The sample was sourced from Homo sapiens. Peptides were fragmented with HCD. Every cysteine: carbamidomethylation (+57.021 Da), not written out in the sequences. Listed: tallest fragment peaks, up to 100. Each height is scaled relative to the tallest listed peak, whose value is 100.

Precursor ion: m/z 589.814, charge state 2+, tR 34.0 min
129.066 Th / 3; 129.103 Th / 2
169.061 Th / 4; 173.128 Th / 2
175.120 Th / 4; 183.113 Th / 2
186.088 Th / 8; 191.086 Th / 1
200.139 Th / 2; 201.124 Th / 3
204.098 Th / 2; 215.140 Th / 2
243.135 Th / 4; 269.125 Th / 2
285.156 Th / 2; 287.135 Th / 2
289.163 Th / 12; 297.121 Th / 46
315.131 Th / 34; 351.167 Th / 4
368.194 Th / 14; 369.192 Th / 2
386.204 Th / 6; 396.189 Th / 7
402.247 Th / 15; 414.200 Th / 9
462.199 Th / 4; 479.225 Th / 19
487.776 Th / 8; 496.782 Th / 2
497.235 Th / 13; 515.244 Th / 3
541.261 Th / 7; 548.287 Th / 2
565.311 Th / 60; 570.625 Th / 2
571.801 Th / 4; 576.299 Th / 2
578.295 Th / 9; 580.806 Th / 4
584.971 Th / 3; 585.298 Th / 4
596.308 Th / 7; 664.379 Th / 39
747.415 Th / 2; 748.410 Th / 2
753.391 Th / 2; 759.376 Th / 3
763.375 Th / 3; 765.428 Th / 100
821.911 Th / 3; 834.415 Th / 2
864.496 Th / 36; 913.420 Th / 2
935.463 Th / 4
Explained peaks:
- y_6, 765.428
- y_4, 565.311
- b_3-H2O, 297.121
- y_5, 664.379
- y_7, 864.496
- b_3, 315.131
- y_3, 402.247
- b_5-H2O, 497.235
- y_2, 289.163
- b_4, 414.200
- y_8-H2O++, 487.776
- GQ internal, 186.088
- b_4-H2O, 396.189
- b_6-H2O, 596.308
- a_4, 386.204
- prec-H2O++, 580.806
- y_1, 175.120
- b_2-H2O, 169.061
- b_5, 515.244
- VT internal, 201.124
- b_7-H2O, 759.376
- GQV internal, 285.156
- y_8++, 496.782
- VT-H2O internal, 183.113
- a_3, 287.135
- y_4-NH3, 548.287
- VT-CO internal, 173.128
- y_6-H2O, 747.415
Proposed sequence: EGQVTVYINR
Confidence: 99%
Alternatives: none found
Elemental formula: C51H83N15O17 | Theoretical neutral mass: 1177.6091 Da | Intensity explained: 80% | Bonds covered: 8 of 9 | Species: Homo sapiens | Measured neutral mass: 1177.613 Da